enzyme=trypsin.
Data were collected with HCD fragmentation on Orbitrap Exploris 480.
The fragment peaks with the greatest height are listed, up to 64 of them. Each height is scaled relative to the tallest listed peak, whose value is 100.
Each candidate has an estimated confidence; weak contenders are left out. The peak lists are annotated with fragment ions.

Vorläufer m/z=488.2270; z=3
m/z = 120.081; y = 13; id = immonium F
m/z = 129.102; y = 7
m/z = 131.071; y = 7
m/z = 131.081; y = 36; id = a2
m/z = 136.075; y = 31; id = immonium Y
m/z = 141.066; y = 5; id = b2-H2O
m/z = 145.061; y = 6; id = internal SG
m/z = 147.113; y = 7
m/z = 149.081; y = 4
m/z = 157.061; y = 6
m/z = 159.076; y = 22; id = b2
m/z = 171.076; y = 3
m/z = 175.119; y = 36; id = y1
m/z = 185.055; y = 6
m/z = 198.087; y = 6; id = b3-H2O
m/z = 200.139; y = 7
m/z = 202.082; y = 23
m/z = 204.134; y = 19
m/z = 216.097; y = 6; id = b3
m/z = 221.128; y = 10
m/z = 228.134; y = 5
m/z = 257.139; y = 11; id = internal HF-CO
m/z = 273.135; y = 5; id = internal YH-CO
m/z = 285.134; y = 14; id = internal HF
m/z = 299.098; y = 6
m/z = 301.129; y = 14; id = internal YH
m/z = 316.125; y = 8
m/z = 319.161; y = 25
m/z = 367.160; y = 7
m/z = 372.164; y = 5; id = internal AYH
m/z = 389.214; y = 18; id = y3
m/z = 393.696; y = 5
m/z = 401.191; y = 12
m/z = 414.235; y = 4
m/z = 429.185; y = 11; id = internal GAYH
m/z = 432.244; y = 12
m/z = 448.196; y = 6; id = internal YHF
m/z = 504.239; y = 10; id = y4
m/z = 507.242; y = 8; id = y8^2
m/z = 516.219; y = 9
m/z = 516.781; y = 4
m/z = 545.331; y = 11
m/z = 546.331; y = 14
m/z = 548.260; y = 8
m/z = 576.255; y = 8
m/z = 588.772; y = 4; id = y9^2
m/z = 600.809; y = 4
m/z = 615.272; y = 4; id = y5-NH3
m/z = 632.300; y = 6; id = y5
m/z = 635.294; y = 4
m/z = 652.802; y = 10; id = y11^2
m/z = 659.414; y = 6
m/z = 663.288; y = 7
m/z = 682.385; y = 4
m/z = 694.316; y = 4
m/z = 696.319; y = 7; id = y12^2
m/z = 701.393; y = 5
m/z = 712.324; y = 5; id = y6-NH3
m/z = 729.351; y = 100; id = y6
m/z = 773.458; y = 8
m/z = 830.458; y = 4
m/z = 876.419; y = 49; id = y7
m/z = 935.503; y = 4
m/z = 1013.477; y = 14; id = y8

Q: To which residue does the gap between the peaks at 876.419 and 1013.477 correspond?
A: Between the peaks lies a gap of 137.058, matching histidine (H), for which the residue mass is 137.059.

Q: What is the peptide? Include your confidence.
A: ASGAYHFPQDVDR
Chance of being right: 99%

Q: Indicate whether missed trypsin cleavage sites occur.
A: Zero missed sites.

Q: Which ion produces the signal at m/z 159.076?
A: Ion: b2. m/z: 159.076. Corresponds to the first 2 residues (AS), charge 1+.